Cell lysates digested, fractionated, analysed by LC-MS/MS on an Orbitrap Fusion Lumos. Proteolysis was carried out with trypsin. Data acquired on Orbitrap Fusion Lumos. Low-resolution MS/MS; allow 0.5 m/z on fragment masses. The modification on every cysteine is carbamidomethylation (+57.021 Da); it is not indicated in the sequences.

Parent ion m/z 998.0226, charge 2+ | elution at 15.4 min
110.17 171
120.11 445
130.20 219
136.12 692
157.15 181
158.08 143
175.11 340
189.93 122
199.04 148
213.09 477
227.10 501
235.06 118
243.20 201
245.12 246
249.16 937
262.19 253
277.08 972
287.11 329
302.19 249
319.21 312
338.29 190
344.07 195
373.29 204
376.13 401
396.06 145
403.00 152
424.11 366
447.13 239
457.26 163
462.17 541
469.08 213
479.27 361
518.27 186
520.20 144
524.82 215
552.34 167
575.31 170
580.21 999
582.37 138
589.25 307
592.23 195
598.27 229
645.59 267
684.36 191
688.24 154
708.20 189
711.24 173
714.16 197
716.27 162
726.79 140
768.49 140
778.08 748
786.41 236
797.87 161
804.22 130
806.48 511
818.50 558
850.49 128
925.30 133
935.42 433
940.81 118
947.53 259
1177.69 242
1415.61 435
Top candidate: YLFRPEEIELLICGSR
Match confidence: firm
PTMs: only the fixed ones | Monoisotopic mass: 1994.0295 Da | Share of listed intensity explained: 51% | Cleavages seen: 12 of 15 | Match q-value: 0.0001 | Residues the ladder does not order: Y1-L2, P5-E6
Assignments:
  120.11 Imm-F
  157.15 y1-H2O+
  175.11 y1+
  245.12 y2-NH3+
  249.16 a2+
  262.19 y2+
  277.08 b2+
  302.19 y3-NH3+
  319.21 y3+
  396.06 a3+
  424.11 b3+
  479.27 y4+
  524.82 b8++
  552.34 a4+
  575.31 y5-NH3+
  580.21 b4+
  589.25 b9++
  592.23 y5+
  786.41 y13++
  806.48 b6+
  818.50 y7+
  935.42 b7+
  947.53 y8+
  1177.69 b9+
  1415.61 y12+